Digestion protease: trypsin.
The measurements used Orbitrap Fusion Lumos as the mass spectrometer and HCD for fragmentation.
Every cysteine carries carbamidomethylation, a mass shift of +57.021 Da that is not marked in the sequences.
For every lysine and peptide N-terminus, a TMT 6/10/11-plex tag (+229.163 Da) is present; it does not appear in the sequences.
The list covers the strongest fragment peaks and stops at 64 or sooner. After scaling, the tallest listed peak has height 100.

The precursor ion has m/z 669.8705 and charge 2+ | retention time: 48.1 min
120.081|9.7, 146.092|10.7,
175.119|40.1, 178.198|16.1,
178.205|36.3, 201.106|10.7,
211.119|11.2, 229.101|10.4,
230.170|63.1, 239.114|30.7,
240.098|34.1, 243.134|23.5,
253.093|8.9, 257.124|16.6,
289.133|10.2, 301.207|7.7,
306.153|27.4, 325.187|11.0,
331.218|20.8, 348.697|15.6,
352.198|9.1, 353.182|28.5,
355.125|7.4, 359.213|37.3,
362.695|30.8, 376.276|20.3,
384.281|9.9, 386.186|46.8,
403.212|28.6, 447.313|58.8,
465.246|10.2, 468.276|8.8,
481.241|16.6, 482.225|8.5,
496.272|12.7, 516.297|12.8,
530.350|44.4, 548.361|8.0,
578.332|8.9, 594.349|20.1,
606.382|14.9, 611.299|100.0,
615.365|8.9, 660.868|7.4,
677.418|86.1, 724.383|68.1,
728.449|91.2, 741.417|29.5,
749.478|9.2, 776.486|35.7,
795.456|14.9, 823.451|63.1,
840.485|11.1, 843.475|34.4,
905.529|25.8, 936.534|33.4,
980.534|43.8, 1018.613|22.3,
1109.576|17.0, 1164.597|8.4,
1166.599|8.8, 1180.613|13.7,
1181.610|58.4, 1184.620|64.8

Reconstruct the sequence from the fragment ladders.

The 2+ precursor at m/z 669.8705 corresponds to a neutral mass of 1337.726 Da.

y ladder from the C-terminus, baseline water + proton = 19.018:
y1 175.119: +156.101 = R
y3 403.212: +228.093 = possibly D + L/I, or E + V, or M + P, or N + N (order not shown)
y4 516.297: +113.085 = L/I
y5 615.365: +99.068 = V
y6 728.449: +113.084 = L/I
y7 843.475: +115.026 = D
y8 980.534: +137.059 = H
Spacing between the final y ion and MH+: 358.20 = E with the terminal +229.16

b ions: N-terminus first, starting mass one proton (1.007):
b1 359.213: +358.206 = E with the terminal +229.16
b2 496.272: +137.059 = H
b3 611.299: +115.027 = D
b4 724.383: +113.084 = L/I
b5 823.451: +99.068 = V
b6 936.534: +113.083 = L/I
Last b ion to whole peptide (MH+, less water): 384.19 = residues not identified by this step

Combined: EHDLVL<gap 228.093>R. These steps give only the mass of each gap. Leu and Ile weigh the same, so both are written L.

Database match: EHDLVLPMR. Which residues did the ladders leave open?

228.093: PM, 228.093 by calculation
Calculated mass 1337.733 Da; observed 1337.726 Da.

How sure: very high
Peak annotations:
| m/z | ion |
|---|---|
| 175.119 | y1 +R |
| 403.212 | y3 +PM |
| 516.297 | y4 +L |
| 615.365 | y5 +V |
| 728.449 | y6 +L |
| 843.475 | y7 +D |
| 980.534 | y8 +H |
| 359.213 | b1 +E |
| 496.272 | b2 +H |
| 611.299 | b3 +D |
| 724.383 | b4 +L |
| 362.695 | b4^2 |
| 823.451 | b5 +V |
| 936.534 | b6 +L |
| 289.133 | y2-NH3 |
| 386.186 | y3-NH3 |
| 331.218 | a1 |
| 468.276 | a2 |
| 795.456 | a5 |
| 660.868 | precursor-H2O^2 |
| 201.106 | internal-PM-CO |
| 229.101 | internal-PM |
| 253.093 | internal-HD |
| 465.246 | internal-HDLV |
| 230.170 | whole tag |